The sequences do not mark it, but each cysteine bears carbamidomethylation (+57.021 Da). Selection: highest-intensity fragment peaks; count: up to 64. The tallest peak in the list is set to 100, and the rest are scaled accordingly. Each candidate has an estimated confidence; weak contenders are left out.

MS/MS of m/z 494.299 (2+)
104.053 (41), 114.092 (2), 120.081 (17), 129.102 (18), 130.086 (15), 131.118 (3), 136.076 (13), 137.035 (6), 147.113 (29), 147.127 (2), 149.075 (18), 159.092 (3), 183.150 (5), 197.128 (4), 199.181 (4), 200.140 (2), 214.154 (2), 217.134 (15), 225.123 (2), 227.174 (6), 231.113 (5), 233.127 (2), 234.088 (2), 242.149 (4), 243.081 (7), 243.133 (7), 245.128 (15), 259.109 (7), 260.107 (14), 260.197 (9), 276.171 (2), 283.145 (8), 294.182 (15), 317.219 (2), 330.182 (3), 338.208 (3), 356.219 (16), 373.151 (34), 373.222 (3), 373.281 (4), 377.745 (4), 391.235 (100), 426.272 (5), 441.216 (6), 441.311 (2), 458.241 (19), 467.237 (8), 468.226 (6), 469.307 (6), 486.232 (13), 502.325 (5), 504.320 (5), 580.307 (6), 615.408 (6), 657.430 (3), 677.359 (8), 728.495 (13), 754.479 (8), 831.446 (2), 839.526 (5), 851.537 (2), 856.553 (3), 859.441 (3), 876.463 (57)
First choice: MQLLEIIK (0.99)
Modifications: none
Calculated monoisotopic mass: 986.5834 Da
Explained intensity: 29%
Backbone bonds with an ion: 7 of 7
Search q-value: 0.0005
Source protein: Trifunctional enzyme subunit alpha, mitochondrial (692820, Q2F686)
Organism: Bombyx mori
Neutral mass: 986.583 Da
What each peak is:
147.113 → y1
260.197 → y2
373.281 → y3
502.325 → y4
615.408 → y5
728.495 → y6
856.553 → y7
260.107 → b2
129.102 → y1-H2O
130.086 → y1-NH3
839.526 → y7-NH3
243.081 → b2-NH3
338.208 → int LLE-H2O
356.219 → int LLE
469.307 → int LLEI
104.053 → immonium M

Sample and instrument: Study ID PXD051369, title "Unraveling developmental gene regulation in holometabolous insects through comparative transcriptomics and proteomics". The material is from Bombyx mori. Sample details: material: whole animal; time: egg, freshly laid (white); stage: egg. Cleavage enzyme: trypsin. The measurements used Orbitrap Exploris 480 as the mass spectrometer and HCD for fragmentation.